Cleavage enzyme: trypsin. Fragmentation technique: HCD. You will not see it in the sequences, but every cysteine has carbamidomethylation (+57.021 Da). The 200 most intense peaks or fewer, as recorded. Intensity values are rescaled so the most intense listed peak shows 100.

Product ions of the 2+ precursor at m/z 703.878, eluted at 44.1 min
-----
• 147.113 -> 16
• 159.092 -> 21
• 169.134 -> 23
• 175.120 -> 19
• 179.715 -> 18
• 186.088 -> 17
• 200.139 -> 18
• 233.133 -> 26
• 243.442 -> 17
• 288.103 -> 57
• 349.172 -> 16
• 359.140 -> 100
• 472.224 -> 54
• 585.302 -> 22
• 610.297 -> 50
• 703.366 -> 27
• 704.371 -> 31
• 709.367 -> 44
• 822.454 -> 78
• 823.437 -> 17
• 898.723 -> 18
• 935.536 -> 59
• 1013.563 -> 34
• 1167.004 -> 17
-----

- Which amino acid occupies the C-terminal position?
  R (arginine).

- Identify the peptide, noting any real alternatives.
  1. (ac)-MNALILVGGYGTR (prob. 0.99)

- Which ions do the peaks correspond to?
  359.14 b3 | 822.45 y8 | 935.54 y9 | 288.10 b2 | 472.22 b4 | 610.30 y6 | 709.37 y7 | 175.12 y1 | 186.09 int(NA)

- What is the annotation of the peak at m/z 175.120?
  The signal at m/z 175.120 is annotated y1: the last residue (R), charge 1+.

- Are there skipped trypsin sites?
  No, none.

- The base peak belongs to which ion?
  m/z: 359.140 | Ion: b3 | Description: the first 3 residues (MNA), charge 1+

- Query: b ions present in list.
  b2, b3 and b4.